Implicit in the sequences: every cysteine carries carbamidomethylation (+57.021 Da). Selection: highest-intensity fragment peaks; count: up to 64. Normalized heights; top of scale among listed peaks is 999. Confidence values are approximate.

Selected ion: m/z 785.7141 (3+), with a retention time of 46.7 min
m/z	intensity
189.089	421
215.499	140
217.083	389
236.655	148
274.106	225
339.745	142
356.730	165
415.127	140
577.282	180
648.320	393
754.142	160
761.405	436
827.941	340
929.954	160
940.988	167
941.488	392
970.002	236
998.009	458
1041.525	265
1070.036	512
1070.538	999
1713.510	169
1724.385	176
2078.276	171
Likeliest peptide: SEGSGGPEPRPATEELLAEAAMR
Confidence in the match: fairly high
Alternative assignments: none in contention
Formula: C97H159N29O37S
Calculated monoisotopic mass: 2354.1172 Da
Intensity explained: 68%
Bonds covered: 8 of 22
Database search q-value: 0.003
Protein match: Regulatory protein zeste (LOC113498421, A0A7E5W0Y7)
Observed mass: 2354.120 Da
Specificity: one end was not made by the enzyme
Order not shown by the fragments: S1-E2, P7-E8, P9-L16, E19-R23
Interpreted peaks:
* 189.089 = a2
* 217.083 = b2
* 274.106 = b3
* 577.282 = y5
* 648.320 = y6
* 761.405 = y7
* 827.941 = y15^2+
* 940.988 = y17^2+
* 998.009 = y19^2+
* 1041.525 = y20^2+
* 1070.036 = y21^2+
* 1070.538 = y21^2+ 13C

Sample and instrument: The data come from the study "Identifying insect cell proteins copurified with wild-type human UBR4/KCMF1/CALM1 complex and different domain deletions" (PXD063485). Derived from Trichoplusia ni. Sample details: strain: High Five cells; material: purified recombinant human UBR4/KCMF1/CALM1 complex with copurified insect proteins; extract: HisTrap affinity and size-exclusion purification. Proteins were subjected to digestion with trypsin. Acquisition details: instrument Orbitrap Exploris 480, fragmentation HCD.